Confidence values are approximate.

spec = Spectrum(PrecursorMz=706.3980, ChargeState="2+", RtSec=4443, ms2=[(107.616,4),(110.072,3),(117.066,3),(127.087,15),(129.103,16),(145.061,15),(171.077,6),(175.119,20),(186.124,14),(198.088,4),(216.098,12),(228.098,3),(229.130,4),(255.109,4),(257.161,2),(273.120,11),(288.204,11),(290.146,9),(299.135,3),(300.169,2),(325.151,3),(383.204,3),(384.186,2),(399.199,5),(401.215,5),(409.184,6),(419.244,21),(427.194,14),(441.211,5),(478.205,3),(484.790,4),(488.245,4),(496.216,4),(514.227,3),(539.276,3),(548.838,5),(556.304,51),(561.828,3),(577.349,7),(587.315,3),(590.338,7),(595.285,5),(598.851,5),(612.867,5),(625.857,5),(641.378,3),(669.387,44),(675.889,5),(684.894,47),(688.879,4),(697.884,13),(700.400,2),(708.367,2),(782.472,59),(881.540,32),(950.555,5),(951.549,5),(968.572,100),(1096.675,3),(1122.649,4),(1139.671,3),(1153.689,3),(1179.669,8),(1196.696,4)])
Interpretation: SGAGK[+43.0058]SVLLHMLR (0.90)
Monoisotopic mass: 1410.7766 Da
Precursor error: +3.5 ppm
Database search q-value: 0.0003
Order not shown by the fragments: S1-G2
Peak assignments: 968.572 is y8; 782.472 is y6; 556.304 is y4; 669.387 is y5; 881.540 is y7; 419.244 is y3; 175.119 is y1; 145.061 is b2; 427.194 is b5-NH3; 697.884 is prec-NH3 2+; 216.098 is b3; 288.204 is y2; 273.120 is b4; 1179.669 is y10-NH3; 590.338 is y10-NH3 2+; 598.851 is y10 2+; 951.549 is y8-NH3; 950.555 is y8-H2O; 625.857 is y11-NH3 2+; 1196.696 is y10; 255.109 is b4-H2O; 484.790 is y8 2+; 1122.649 is y9-NH3; 229.130 is int GK[+43.0058]; 198.088 is b3-H2O; 1139.671 is y9; 539.276 is y4-NH3; 514.227 is b6-NH3; 117.066 is a2; 561.828 is y9-NH3 2+; 110.072 is immonium H; 300.169 is int AGK[+43.0058]

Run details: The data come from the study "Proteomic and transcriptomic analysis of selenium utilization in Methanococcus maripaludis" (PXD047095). Organism of origin: Methanococcus maripaludis. The sample: strain: JJ (DSM 2067); genome: CP026606; material: cells; medium: McSe medium. Protein digestion was performed with trypsin. The fragmentation method was HCD, and the measurements were made on Q Exactive.